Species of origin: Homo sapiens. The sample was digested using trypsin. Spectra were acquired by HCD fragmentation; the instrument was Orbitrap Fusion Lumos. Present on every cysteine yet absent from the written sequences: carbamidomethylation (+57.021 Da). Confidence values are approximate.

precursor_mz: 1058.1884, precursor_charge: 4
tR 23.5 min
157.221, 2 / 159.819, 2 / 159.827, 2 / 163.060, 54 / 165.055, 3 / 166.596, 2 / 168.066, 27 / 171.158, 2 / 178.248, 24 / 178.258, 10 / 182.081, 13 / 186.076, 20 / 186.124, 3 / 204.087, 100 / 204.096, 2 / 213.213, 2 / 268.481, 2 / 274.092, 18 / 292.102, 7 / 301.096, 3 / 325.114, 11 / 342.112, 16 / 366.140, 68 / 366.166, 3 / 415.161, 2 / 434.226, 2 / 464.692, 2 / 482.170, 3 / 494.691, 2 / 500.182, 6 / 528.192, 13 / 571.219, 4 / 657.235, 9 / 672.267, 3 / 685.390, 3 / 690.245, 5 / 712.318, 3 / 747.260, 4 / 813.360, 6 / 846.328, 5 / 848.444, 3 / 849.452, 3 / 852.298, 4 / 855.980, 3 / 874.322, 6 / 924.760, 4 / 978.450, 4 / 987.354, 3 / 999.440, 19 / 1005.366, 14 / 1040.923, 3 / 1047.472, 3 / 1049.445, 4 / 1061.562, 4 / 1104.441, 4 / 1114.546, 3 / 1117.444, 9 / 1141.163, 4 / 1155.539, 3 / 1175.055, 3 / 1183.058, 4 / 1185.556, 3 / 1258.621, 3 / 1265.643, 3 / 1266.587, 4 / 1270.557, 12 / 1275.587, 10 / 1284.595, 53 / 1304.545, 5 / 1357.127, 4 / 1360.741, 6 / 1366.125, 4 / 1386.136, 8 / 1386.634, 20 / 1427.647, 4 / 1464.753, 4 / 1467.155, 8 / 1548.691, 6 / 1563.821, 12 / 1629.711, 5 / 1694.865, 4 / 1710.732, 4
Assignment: STGKPTLYNVSLVMSDTAGTCY plus an N-glycan near 1865 Da; its composition is open, good
Precursor neutral mass: 4228.724 Da
Interpreted peaks:
ox HexNAc-2H2O 168.07
y1 182.08
ox HexNAc-H2O 186.08
internal GK 186.12
ox HexNAc 204.09
y2 342.11
ox HexHexNAc 366.14
y4-H2O 482.17
y4 500.18
ox Hex2HexNAc 528.19
y5 571.22
y6 672.27
b7 685.39
b8 848.44
y8 874.32
Y3^3 978.45
y9-H2O 987.35
y9 1005.37
b10 1061.56
y10 1104.44
Y0^2 1183.06
Y1^2 1284.60
y12 1304.55
b13 1360.74
Y2^2 1386.14
Y2^2 M+1 1386.63
Y3^2 1467.16